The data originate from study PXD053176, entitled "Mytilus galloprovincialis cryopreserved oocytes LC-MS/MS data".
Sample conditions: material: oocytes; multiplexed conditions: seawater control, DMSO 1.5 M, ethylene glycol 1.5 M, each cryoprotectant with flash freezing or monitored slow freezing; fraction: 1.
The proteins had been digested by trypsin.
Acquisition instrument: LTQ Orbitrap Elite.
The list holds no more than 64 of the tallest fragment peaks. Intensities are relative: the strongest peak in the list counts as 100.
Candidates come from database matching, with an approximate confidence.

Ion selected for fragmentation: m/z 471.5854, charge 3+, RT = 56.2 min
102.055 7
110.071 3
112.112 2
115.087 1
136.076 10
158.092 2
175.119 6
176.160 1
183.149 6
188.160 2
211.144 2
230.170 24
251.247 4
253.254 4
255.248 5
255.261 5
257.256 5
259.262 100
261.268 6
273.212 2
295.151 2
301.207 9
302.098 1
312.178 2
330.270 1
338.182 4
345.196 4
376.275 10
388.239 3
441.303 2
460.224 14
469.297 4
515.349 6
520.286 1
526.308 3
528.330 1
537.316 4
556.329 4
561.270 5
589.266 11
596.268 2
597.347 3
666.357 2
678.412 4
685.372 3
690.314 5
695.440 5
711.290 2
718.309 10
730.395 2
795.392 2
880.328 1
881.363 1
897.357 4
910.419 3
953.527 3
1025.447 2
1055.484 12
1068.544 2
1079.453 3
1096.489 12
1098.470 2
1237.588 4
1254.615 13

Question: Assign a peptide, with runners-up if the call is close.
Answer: [+229.1629]-DDEEYRK[+229.1629] [confident, 99%]

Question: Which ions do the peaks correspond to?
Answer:
m/z 102.06: imm E
m/z 136.08: imm Y
m/z 230.17: intact tag
m/z 345.20: b1
m/z 376.28: y1
m/z 460.22: b2
m/z 515.35: y2-NH3
m/z 561.27: a3
m/z 589.27: b3
m/z 678.41: y3-NH3
m/z 690.31: a4
m/z 695.44: y3
m/z 718.31: b4
m/z 953.53: y5
m/z 1068.54: y6

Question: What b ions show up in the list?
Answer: b1, b2, b3 and b4.

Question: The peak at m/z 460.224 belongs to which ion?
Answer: Identity of m/z 460.224: b2 - the first 2 residues (DD), charge 1+.

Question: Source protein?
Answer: Hemicentin (MGAL_10B047027, A0A8B6FU41), residues 2749 to 2755.